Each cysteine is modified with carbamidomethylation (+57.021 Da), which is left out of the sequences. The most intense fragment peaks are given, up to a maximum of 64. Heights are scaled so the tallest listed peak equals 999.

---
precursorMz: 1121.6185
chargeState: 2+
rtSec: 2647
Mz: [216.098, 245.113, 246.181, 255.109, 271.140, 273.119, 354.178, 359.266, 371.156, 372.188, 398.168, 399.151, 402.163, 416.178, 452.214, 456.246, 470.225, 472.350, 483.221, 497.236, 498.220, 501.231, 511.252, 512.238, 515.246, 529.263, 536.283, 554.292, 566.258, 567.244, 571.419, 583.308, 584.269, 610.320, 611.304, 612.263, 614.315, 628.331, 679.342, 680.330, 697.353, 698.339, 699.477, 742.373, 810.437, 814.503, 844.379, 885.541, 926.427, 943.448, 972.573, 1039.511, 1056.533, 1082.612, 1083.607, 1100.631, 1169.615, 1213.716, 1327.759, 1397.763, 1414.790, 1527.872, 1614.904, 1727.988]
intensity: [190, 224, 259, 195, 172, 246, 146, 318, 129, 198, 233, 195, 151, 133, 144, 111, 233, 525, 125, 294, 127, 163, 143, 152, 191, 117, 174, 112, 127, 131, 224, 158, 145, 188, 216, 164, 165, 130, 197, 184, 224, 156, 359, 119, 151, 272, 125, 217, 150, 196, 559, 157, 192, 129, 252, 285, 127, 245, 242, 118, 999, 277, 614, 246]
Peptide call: VGNTE[Methyl]LSISNLQSADQVLLVK
Match confidence: highly likely, 90%
PTMs: methylation on E5 | Calculated mass: 2241.2216 Da | Intensity explained: 69% | Cleavages seen: 17 of 20 | Protein: RemA (remA, A5FLS4) | Species: Flavobacterium johnsoniae | Observed mass: 2241.222 Da
Annotation:
216.098: internal-NT
245.113: internal-TE[Methyl]
246.181: y2
255.109: internal-GNT-H2O
271.140: b3
273.119: internal-GNT
354.178: b4-H2O
359.266: y3
372.188: b4
402.163: internal-QSAD
416.178: internal-GNTE[Methyl]
456.246: internal-DQVL
472.350: y4
497.236: b5-H2O
498.220: b5-NH3
515.246: b5
571.419: y5
610.320: b6-H2O
611.304: b6-NH3
628.331: b6
697.353: b7-H2O
698.339: b7-NH3
699.477: y6
810.437: b8-H2O
814.503: y7
885.541: y8
972.573: y9
1082.612: y10-H2O
1083.607: y10-NH3
1100.631: y10
1213.716: y11
1327.759: y12
1397.763: y13-NH3
1414.790: y13
1527.872: y14
1614.904: y15
1727.988: y16

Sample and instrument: Sample origin: Flavobacterium johnsoniae UW101. Experimental condition: strain: UW101; extract: SDS-PAGE gel bands, trypsin digest. Proteins were cut into peptides with trypsin. Acquisition instrument: Orbitrap Fusion Lumos.